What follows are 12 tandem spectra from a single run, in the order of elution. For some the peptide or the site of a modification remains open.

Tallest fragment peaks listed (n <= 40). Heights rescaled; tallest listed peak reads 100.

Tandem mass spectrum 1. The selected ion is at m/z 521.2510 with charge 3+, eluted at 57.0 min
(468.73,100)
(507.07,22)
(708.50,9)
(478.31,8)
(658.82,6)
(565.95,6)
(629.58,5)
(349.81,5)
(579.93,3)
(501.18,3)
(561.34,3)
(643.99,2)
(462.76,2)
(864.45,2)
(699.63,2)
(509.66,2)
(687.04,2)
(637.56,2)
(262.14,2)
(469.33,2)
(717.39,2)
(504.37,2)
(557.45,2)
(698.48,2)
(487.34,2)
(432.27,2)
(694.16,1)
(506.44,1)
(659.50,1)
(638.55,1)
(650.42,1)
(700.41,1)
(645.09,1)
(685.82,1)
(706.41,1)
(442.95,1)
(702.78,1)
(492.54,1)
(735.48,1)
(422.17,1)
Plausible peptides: {"[+43.0058]-DLRYSGEHEWVK": "likely, 80%"}
Ion assignments:
(468.73,100) "y11^3"
(507.07,22) "?"
(708.50,9) "b11^2"
(478.31,8) "?"
(658.82,6) "b10^2"
(565.95,6) "b9^2"
(629.58,5) "?"
(349.81,5) "y5^2"
(579.93,3) "?"
(501.18,3) "b8^2"
(561.34,3) "y4"
(643.99,2) "?"
(462.76,2) "?"
(864.45,2) "b7"
(699.63,2) "?"
(509.66,2) "?"
(687.04,2) "?"
(637.56,2) "?"
(262.14,2) "?"
(469.33,2) "?"
(717.39,2) "?"
(504.37,2) "?"
(557.45,2) "?"
(698.48,2) "?"
(487.34,2) "?"
(432.27,2) "?"
(694.16,1) "?"
(506.44,1) "?"
(659.50,1) "?"
(638.55,1) "?"
(650.42,1) "?"
(700.41,1) "?"
(645.09,1) "?"
(685.82,1) "?"
(706.41,1) "?"
(442.95,1) "?"
(702.78,1) "?"
(492.54,1) "?"
(735.48,1) "?"
(422.17,1) "?"

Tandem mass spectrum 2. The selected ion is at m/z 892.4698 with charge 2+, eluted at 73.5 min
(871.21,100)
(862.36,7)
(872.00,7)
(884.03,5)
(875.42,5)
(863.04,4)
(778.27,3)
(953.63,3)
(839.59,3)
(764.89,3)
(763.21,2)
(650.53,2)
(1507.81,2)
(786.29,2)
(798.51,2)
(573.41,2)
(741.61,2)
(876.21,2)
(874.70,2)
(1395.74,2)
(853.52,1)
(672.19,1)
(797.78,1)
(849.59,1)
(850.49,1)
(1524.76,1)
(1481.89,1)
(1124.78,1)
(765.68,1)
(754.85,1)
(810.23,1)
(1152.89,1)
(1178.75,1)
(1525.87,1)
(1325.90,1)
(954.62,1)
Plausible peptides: {"[+43.0058]-VLNDFAKNHEALEIK": "unlikely, 35%", "VLNDFAK[+43.0058]NHEALEIK": "unlikely, 5%"}
Too few site-determining ions to place the modification firmly.
Ion assignments for the leading candidate:
(871.21,100) "?"
(862.36,7) "?"
(872.00,7) "?"
(884.03,5) "?"
(875.42,5) "?"
(863.04,4) "?"
(778.27,3) "?"
(953.63,3) "y8"
(839.59,3) "y7"
(764.89,3) "y13^2"
(763.21,2) "b13^2"
(650.53,2) "y11^2"
(1507.81,2) "b13-NH3"
(786.29,2) "?"
(798.51,2) "?"
(573.41,2) "?"
(741.61,2) "?"
(876.21,2) "?"
(874.70,2) "?"
(1395.74,2) "?"
(853.52,1) "?"
(672.19,1) "?"
(797.78,1) "?"
(849.59,1) "?"
(850.49,1) "?"
(1524.76,1) "?"
(1481.89,1) "?"
(1124.78,1) "?"
(765.68,1) "?"
(754.85,1) "?"
(810.23,1) "?"
(1152.89,1) "?"
(1178.75,1) "?"
(1525.87,1) "?"
(1325.90,1) "?"
(954.62,1) "y8 iso1"

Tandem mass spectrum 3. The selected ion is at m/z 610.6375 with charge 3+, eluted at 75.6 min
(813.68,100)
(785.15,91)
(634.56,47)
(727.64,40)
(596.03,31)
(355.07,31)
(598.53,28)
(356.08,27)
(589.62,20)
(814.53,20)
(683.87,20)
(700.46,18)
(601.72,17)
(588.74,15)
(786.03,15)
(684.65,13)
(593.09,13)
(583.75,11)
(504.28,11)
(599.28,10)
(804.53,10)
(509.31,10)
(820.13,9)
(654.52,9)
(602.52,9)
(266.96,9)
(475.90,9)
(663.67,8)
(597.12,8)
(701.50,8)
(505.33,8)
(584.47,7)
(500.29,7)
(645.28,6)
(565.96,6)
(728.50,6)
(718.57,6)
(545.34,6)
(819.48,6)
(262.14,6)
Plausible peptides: {"[+57.0215]-FGDSVTTDHISPAGAIGK": "unlikely, 30%"}
Ion assignments:
(813.68,100) "?"
(785.15,91) "y16^2"
(634.56,47) "y13^2"
(727.64,40) "y15^2"
(596.03,31) "?"
(355.07,31) "?"
(598.53,28) "?"
(356.08,27) "?"
(589.62,20) "?"
(814.53,20) "?"
(683.87,20) "y14^2"
(700.46,18) "y8"
(601.72,17) "?"
(588.74,15) "?"
(786.03,15) "?"
(684.65,13) "?"
(593.09,13) "?"
(583.75,11) "y12^2"
(504.28,11) "?"
(599.28,10) "?"
(804.53,10) "?"
(509.31,10) "b9^2"
(820.13,9) "?"
(654.52,9) "?"
(602.52,9) "?"
(266.96,9) "?"
(475.90,9) "y10^2"
(663.67,8) "?"
(597.12,8) "?"
(701.50,8) "y8 iso1"
(505.33,8) "?"
(584.47,7) "?"
(500.29,7) "b9-H2O^2"
(645.28,6) "?"
(565.96,6) "b10^2"
(728.50,6) "?"
(718.57,6) "y15-H2O^2"
(545.34,6) "b5-H2O"
(819.48,6) "?"
(262.14,6) "b2"

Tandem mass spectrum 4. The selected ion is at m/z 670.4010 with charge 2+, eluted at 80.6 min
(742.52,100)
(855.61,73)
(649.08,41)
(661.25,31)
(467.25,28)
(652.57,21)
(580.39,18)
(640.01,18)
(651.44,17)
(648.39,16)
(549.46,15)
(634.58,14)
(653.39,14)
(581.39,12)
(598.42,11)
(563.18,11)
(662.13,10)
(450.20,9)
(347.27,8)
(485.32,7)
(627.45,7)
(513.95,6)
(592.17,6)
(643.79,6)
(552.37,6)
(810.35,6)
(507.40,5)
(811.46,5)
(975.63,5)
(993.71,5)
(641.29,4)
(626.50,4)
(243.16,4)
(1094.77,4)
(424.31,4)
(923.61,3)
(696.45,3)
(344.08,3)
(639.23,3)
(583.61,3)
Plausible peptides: {"ELAK[+43.0058]IAPNITVK": "probable, 90%"}
Chemical formula: C60H106N16O18; Precursor error: +0.3 ppm; Share of listed intensity explained: 59%; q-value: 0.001; Source protein: Transaldolase (tal, P19669)
Ion assignments:
(742.52,100) "y7"
(855.61,73) "y8"
(649.08,41) "?"
(661.25,31) "parent-H2O^2"
(467.25,28) "b4-H2O"
(652.57,21) "?"
(580.39,18) "b5-H2O"
(640.01,18) "?"
(651.44,17) "b6-H2O"
(648.39,16) "?"
(549.46,15) "y10^2"
(634.58,14) "?"
(653.39,14) "?"
(581.39,12) "?"
(598.42,11) "b5"
(563.18,11) "?"
(662.13,10) "?"
(450.20,9) "?"
(347.27,8) "y3"
(485.32,7) "b4"
(627.45,7) "?"
(513.95,6) "y9^2"
(592.17,6) "?"
(643.79,6) "?"
(552.37,6) "?"
(810.35,6) "?"
(507.40,5) "?"
(811.46,5) "?"
(975.63,5) "b9-H2O"
(993.71,5) "b9"
(641.29,4) "?"
(626.50,4) "?"
(243.16,4) "b2"
(1094.77,4) "b10"
(424.31,4) "?"
(923.61,3) "?"
(696.45,3) "?"
(344.08,3) "?"
(639.23,3) "?"
(583.61,3) "?"

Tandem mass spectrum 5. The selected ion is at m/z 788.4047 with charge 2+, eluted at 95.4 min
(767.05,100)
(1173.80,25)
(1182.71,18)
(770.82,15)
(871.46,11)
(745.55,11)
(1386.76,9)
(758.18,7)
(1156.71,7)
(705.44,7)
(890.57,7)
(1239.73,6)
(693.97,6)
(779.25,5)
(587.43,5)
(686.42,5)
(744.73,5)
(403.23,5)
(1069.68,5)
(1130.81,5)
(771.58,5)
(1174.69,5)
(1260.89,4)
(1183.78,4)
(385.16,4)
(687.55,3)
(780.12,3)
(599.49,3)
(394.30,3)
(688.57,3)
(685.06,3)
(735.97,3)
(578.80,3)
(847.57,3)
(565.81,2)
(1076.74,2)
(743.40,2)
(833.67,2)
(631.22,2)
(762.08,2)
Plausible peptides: unidentified

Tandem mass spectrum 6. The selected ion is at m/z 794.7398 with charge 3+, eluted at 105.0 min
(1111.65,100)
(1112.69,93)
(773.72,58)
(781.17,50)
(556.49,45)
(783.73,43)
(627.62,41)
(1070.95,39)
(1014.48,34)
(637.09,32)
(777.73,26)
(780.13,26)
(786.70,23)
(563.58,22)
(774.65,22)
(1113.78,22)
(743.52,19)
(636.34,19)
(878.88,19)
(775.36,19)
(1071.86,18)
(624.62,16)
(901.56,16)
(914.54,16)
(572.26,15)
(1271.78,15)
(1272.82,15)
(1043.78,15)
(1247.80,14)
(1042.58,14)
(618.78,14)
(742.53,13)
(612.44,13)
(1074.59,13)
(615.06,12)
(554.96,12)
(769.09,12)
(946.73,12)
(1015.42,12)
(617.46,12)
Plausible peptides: {"RLEVNMK[+43.0058]QTQPLLDFYSEK": "possible, 45%", "[+43.0058]-RLEVNMKQTQPLLDFYSEK": "possible, 40%"}
Too few site-determining ions to place the modification firmly.
Source protein: Adenylate kinase (adk, P16304)
Ion assignments for the leading candidate:
(1111.65,100) "y9"
(1112.69,93) "?"
(773.72,58) "?"
(781.17,50) "?"
(556.49,45) "y9^2"
(783.73,43) "?"
(627.62,41) "b10-H2O^2"
(1070.95,39) "?"
(1014.48,34) "y8"
(637.09,32) "?"
(777.73,26) "?"
(780.13,26) "?"
(786.70,23) "?"
(563.58,22) "b9-H2O^2"
(774.65,22) "?"
(1113.78,22) "?"
(743.52,19) "b6"
(636.34,19) "b10^2"
(878.88,19) "?"
(775.36,19) "?"
(1071.86,18) "?"
(624.62,16) "?"
(901.56,16) "y7"
(914.54,16) "b7"
(572.26,15) "b9^2"
(1271.78,15) "b10"
(1272.82,15) "b10 iso1"
(1043.78,15) "?"
(1247.80,14) "?"
(1042.58,14) "b8"
(618.78,14) "?"
(742.53,13) "?"
(612.44,13) "b5"
(1074.59,13) "?"
(615.06,12) "?"
(554.96,12) "?"
(769.09,12) "?"
(946.73,12) "?"
(1015.42,12) "y8 iso1"
(617.46,12) "?"

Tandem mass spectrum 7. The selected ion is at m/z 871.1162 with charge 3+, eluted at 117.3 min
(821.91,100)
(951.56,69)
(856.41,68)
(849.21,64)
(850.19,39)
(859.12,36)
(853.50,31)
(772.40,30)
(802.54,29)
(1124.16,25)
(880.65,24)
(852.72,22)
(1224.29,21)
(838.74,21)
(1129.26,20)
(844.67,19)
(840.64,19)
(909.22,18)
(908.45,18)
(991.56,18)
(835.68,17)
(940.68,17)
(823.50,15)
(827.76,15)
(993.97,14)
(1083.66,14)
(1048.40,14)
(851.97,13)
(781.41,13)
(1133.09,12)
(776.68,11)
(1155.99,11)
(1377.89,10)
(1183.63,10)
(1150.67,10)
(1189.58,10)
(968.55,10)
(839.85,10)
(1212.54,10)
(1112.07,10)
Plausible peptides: {"[+43.0058]-VIVPDSAHGTNPASATVAGFETVTVK": "unlikely, 30%"}
Ion assignments:
(821.91,100) "b17-H2O^2"
(951.56,69) "y9"
(856.41,68) "?"
(849.21,64) "?"
(850.19,39) "?"
(859.12,36) "?"
(853.50,31) "?"
(772.40,30) "?"
(802.54,29) "?"
(1124.16,25) "b23-H2O^2"
(880.65,24) "y8"
(852.72,22) "?"
(1224.29,21) "b25-H2O^2"
(838.74,21) "?"
(1129.26,20) "y23^2"
(844.67,19) "?"
(840.64,19) "?"
(909.22,18) "?"
(908.45,18) "?"
(991.56,18) "?"
(835.68,17) "?"
(940.68,17) "?"
(823.50,15) "y7"
(827.76,15) "?"
(993.97,14) "?"
(1083.66,14) "b22^2"
(1048.40,14) "?"
(851.97,13) "?"
(781.41,13) "b16^2"
(1133.09,12) "b23^2"
(776.68,11) "?"
(1155.99,11) "?"
(1377.89,10) "?"
(1183.63,10) "b24^2"
(1150.67,10) "?"
(1189.58,10) "?"
(968.55,10) "b20^2"
(839.85,10) "?"
(1212.54,10) "?"
(1112.07,10) "?"

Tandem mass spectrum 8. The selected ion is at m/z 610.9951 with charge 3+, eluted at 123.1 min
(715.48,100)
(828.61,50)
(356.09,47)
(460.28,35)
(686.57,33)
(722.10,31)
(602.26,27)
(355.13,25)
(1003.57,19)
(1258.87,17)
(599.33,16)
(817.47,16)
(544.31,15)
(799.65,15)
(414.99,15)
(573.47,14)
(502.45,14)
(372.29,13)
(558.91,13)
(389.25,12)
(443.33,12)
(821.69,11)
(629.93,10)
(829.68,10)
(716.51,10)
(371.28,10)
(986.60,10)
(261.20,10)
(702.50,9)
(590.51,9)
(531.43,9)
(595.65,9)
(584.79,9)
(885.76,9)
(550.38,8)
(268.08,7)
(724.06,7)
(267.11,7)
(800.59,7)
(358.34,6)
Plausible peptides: {"[+43.0058]-ARFIAILGEDELAQNK": "likely, 80%"}
Ion assignments:
(715.48,100) "b6"
(828.61,50) "b7"
(356.09,47) "?"
(460.28,35) "y4"
(686.57,33) "b12^2"
(722.10,31) "b13^2"
(602.26,27) "b5"
(355.13,25) "?"
(1003.57,19) "y9"
(1258.87,17) "?"
(599.33,16) "?"
(817.47,16) "y7"
(544.31,15) "?"
(799.65,15) "?"
(414.99,15) "b7^2"
(573.47,14) "y5"
(502.45,14) "y9^2"
(372.29,13) "y3-NH3"
(558.91,13) "y10^2"
(389.25,12) "y3"
(443.33,12) "b8^2"
(821.69,11) "?"
(629.93,10) "b11^2"
(829.68,10) "b7 iso1"
(716.51,10) "b6 iso1"
(371.28,10) "y3-H2O"
(986.60,10) "a9 or y9-NH3"
(261.20,10) "y2"
(702.50,9) "y6"
(590.51,9) "?"
(531.43,9) "b4"
(595.65,9) "?"
(584.79,9) "?"
(885.76,9) "?"
(550.38,8) "?"
(268.08,7) "?"
(724.06,7) "?"
(267.11,7) "?"
(800.59,7) "?"
(358.34,6) "b6^2"

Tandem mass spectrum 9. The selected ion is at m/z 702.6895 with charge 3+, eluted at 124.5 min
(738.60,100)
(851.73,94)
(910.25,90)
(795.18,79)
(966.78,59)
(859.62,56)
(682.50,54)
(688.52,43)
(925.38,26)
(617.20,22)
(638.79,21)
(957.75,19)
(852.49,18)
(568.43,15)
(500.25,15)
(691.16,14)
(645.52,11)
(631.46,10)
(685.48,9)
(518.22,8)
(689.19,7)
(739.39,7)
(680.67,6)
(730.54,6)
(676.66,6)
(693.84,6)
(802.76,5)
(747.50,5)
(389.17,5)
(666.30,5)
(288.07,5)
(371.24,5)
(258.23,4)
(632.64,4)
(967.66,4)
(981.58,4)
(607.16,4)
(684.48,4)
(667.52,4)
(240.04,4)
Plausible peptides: {"[+43.0058]-MLTEIGEVENAEPYIRAK": "possible, 40%"}
Ion assignments:
(738.60,100) "y13^2"
(851.73,94) "?"
(910.25,90) "y16^2"
(795.18,79) "y14^2"
(966.78,59) "y17^2"
(859.62,56) "y15^2"
(682.50,54) "?"
(688.52,43) "b6"
(925.38,26) "?"
(617.20,22) "?"
(638.79,21) "?"
(957.75,19) "y17-H2O^2"
(852.49,18) "?"
(568.43,15) "?"
(500.25,15) "b4-H2O"
(691.16,14) "?"
(645.52,11) "y11^2"
(631.46,10) "b5"
(685.48,9) "?"
(518.22,8) "b4"
(689.19,7) "?"
(739.39,7) "?"
(680.67,6) "b12^2"
(730.54,6) "y6-NH3"
(676.66,6) "?"
(693.84,6) "?"
(802.76,5) "?"
(747.50,5) "y6"
(389.17,5) "b3"
(666.30,5) "?"
(288.07,5) "b2"
(371.24,5) "b3-H2O"
(258.23,4) "?"
(632.64,4) "b5 iso1"
(967.66,4) "?"
(981.58,4) "?"
(607.16,4) "?"
(684.48,4) "?"
(667.52,4) "?"
(240.04,4) "?"

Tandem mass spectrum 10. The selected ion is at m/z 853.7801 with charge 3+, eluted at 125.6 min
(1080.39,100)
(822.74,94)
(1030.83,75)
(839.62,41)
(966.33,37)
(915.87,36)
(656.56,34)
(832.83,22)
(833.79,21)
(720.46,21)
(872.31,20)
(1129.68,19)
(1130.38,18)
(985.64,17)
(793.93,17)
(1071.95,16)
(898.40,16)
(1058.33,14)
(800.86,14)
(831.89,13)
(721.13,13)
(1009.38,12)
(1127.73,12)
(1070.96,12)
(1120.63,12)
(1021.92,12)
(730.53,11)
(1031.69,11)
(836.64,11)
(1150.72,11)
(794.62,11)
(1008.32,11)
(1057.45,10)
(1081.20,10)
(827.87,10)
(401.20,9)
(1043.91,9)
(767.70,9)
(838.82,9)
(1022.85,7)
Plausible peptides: {"DGEVVETSVGFKPK[+43.0058]EALQELVNK": "possible, 55%", "DGEVVETSVGFK[+43.0058]PKEALQELVNK": "unlikely, 20%"}
Too few site-determining ions to place the modification firmly.
Ion assignments for the leading candidate:
(1080.39,100) "y19^2"
(822.74,94) "y14^2"
(1030.83,75) "y18^2"
(839.62,41) "?"
(966.33,37) "y17^2"
(915.87,36) "y16^2 or b17^2"
(656.56,34) "y11^2"
(832.83,22) "?"
(833.79,21) "?"
(720.46,21) "y12^2 or y19^3"
(872.31,20) "y15^2"
(1129.68,19) "y20^2"
(1130.38,18) "?"
(985.64,17) "?"
(793.93,17) "y13^2"
(1071.95,16) "?"
(898.40,16) "b9-H2O"
(1058.33,14) "?"
(800.86,14) "?"
(831.89,13) "?"
(721.13,13) "?"
(1009.38,12) "?"
(1127.73,12) "?"
(1070.96,12) "?"
(1120.63,12) "b11 or y20-H2O^2"
(1021.92,12) "?"
(730.53,11) "y6"
(1031.69,11) "?"
(836.64,11) "?"
(1150.72,11) "?"
(794.62,11) "?"
(1008.32,11) "?"
(1057.45,10) "?"
(1081.20,10) "?"
(827.87,10) "?"
(401.20,9) "b4"
(1043.91,9) "?"
(767.70,9) "?"
(838.82,9) "?"
(1022.85,7) "?"

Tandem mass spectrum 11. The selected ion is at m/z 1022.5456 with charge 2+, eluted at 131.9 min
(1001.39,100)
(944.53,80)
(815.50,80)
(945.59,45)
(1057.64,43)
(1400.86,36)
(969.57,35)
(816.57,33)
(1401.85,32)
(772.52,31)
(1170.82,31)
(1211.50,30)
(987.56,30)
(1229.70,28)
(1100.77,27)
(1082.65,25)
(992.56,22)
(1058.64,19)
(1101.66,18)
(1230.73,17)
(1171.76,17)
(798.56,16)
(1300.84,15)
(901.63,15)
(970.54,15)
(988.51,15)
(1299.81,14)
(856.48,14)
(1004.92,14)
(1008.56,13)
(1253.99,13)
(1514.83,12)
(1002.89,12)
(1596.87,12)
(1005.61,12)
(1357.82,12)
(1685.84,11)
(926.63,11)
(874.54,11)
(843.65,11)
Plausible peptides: {"SDTVGAITEILEPVK[+43.0058]ETAK": "possible, 40%"}
Ion assignments:
(1001.39,100) "?"
(944.53,80) "y8"
(815.50,80) "y7"
(945.59,45) "y8 iso1"
(1057.64,43) "y9"
(1400.86,36) "y12"
(969.57,35) "b10-H2O"
(816.57,33) "y7 iso1"
(1401.85,32) "y12 iso1"
(772.52,31) "?"
(1170.82,31) "y10"
(1211.50,30) "?"
(987.56,30) "b10"
(1229.70,28) "b12"
(1100.77,27) "b11"
(1082.65,25) "b11-H2O"
(992.56,22) "?"
(1058.64,19) "y9 iso1"
(1101.66,18) "b11 iso1"
(1230.73,17) "b12 iso1"
(1171.76,17) "y10 iso1"
(798.56,16) "y7-NH3"
(1300.84,15) "?"
(901.63,15) "?"
(970.54,15) "b10-H2O iso1"
(988.51,15) "b10 iso1"
(1299.81,14) "y11"
(856.48,14) "b9-H2O"
(1004.92,14) "?"
(1008.56,13) "?"
(1253.99,13) "?"
(1514.83,12) "?"
(1002.89,12) "?"
(1596.87,12) "b15"
(1005.61,12) "?"
(1357.82,12) "?"
(1685.84,11) "?"
(926.63,11) "y8-H2O"
(874.54,11) "b9"
(843.65,11) "?"

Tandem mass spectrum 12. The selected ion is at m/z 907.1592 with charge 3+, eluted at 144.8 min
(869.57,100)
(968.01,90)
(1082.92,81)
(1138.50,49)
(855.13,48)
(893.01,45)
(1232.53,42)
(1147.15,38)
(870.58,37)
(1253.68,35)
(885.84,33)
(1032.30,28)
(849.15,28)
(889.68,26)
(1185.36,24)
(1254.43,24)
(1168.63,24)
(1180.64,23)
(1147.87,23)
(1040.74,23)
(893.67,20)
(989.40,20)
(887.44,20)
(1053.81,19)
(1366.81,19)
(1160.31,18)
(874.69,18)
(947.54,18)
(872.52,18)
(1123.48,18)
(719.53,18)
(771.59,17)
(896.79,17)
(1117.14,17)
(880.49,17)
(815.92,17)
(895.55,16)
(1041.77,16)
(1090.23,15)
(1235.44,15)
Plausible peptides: {"[+43.0058]-NVGLETEPNVEAIAELKPDLIIGNK": "unlikely, 25%", "NVGLETEPNVEAIAELK[+43.0058]PDLIIGNK": "unlikely, 5%"}
Too few site-determining ions to place the modification firmly.
Ion assignments for the leading candidate:
(869.57,100) "y8"
(968.01,90) "y18^2"
(1082.92,81) "y20^2"
(1138.50,49) "?"
(855.13,48) "y24^3"
(893.01,45) "?"
(1232.53,42) "y23^2"
(1147.15,38) "y21^2"
(870.58,37) "y8 iso1"
(1253.68,35) "?"
(885.84,33) "?"
(1032.30,28) "y19^2 or b19^2"
(849.15,28) "?"
(889.68,26) "?"
(1185.36,24) "?"
(1254.43,24) "?"
(1168.63,24) "?"
(1180.64,23) "?"
(1147.87,23) "?"
(1040.74,23) "?"
(893.67,20) "?"
(989.40,20) "?"
(887.44,20) "?"
(1053.81,19) "?"
(1366.81,19) "?"
(1160.31,18) "?"
(874.69,18) "?"
(947.54,18) "?"
(872.52,18) "?"
(1123.48,18) "?"
(719.53,18) "?"
(771.59,17) "?"
(896.79,17) "?"
(1117.14,17) "?"
(880.49,17) "?"
(815.92,17) "?"
(895.55,16) "?"
(1041.77,16) "?"
(1090.23,15) "?"
(1235.44,15) "?"

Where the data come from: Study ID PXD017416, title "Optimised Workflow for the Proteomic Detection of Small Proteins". Biological source: Bacillus subtilis subsp. subtilis str. 168. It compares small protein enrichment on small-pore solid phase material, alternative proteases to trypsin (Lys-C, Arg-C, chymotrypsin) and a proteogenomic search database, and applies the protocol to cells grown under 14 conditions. Sample conditions: strain: 168 trp+; material: cells; extract: Lys-C digest; method: LTQ Orbitrap Elite, CID. Proteolysis: trypsin. Fragmentation was done with CID. MS2 resolution: low (0.5 m/z tolerance).